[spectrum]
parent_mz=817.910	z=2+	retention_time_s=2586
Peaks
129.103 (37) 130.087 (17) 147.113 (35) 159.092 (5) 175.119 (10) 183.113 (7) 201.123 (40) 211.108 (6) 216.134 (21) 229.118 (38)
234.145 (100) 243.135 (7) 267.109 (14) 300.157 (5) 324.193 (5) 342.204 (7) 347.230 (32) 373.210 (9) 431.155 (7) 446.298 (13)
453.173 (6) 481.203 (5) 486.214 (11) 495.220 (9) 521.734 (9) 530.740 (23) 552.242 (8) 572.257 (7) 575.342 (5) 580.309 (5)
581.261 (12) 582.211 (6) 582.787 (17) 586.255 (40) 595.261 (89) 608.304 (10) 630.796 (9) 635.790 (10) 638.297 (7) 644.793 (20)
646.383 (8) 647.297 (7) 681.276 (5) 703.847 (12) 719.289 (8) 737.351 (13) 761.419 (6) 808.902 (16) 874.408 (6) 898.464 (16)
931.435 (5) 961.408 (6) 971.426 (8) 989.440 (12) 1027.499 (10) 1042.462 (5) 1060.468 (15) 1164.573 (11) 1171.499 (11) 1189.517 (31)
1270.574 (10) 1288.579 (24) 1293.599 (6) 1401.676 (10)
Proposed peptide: EVLEHEHDAEVISK (near certain, 99%)
Mods: none
Formula: C70H111N19O26
Theoretical neutral mass: 1633.7948 Da
Explained intensity: 88%
Species: Caenorhabditis elegans
Measured neutral mass: 1633.805 Da
Peak labels: 147.113 (y1) | 234.145 (y2) | 347.230 (y3) | 446.298 (y4) | 575.342 (y5) | 646.383 (y6) | 898.464 (y8) | 1027.499 (y9) | 1164.573 (y10) | 582.787 (y10²⁺) | 1293.599 (y11) | 703.847 (y12²⁺) | 229.118 (b2) | 342.204 (b3) | 608.304 (b5) | 737.351 (b6) | 874.408 (b7) | 989.440 (b8) | 495.220 (b8²⁺) | 1060.468 (b9) | 530.740 (b9²⁺) | 1189.517 (b10) | 595.261 (b10²⁺) | 1288.579 (b11) | 644.793 (b11²⁺) | 1401.676 (b12) | 129.103 (y1-H2O) | 130.087 (y1-NH3) | 216.134 (y2-H2O) | 638.297 (y11-H2O²⁺) | 211.108 (b2-H2O) | 324.193 (b3-H2O) | 971.426 (b8-H2O) | 486.214 (b8-H2O²⁺) | 1042.462 (b9-H2O) | 521.734 (b9-H2O²⁺) | 1171.499 (b10-H2O) | 586.255 (b10-H2O²⁺) | 1270.574 (b11-H2O) | 635.790 (b11-H2O²⁺) | 201.123 (a2) | 580.309 (a5) | 808.902 (prec-H2O²⁺) | 243.135 (internal-LE) | 267.109 (internal-EH) | 300.157 (internal-AEV) | 453.173 (internal-EHDA)

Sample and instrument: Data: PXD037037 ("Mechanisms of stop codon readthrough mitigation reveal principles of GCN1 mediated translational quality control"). Species in the dataset: Caenorhabditis elegans and Homo sapiens. enzyme=trypsin. The instrument in this experiment was Q Exactive HF; ions were fragmented by HCD.